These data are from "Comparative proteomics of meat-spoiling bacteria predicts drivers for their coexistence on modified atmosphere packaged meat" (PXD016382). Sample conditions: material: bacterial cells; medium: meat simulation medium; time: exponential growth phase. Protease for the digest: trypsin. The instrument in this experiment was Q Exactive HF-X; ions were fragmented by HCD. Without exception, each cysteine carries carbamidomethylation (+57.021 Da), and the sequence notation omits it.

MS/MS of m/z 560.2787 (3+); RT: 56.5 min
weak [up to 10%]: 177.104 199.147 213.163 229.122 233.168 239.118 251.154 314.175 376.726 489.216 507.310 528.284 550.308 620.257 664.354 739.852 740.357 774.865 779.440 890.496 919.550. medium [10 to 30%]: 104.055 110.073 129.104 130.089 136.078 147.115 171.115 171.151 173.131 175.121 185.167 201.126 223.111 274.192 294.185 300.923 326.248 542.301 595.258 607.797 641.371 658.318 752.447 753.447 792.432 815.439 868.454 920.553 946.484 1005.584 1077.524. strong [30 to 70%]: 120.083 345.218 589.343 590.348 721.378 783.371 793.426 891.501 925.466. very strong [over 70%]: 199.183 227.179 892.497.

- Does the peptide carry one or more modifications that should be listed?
  No, nothing to report.

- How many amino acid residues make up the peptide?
  It has 14 residues.

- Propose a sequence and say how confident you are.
  ISYTHMMSSFSLFK, probability 99%

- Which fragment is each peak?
  104.055 imm(M), 110.073 imm(H), 120.083 imm(F), 129.104 y1-H2O, 130.089 y1-NH3, 136.078 imm(Y), 147.115 y1, 173.131 a2, 201.126 b2, 294.185 y2, 489.216 internal SYTH, 607.797 y10²⁺, 641.371 y5, 658.318 y11²⁺, 739.852 y12²⁺, 740.357 y12²⁺ 13C, 783.371 y13²⁺, 815.439 y7, 946.484 y8, 1077.524 y9
Apparently also in the isolation window: GDKVQLIGFGNFEVR, 3+, precursor 560.31. Ions: 175.121 y1, 274.192 y2, 528.284 b5, 550.308 y4, 664.354 y5, 721.378 y6, 925.466 y8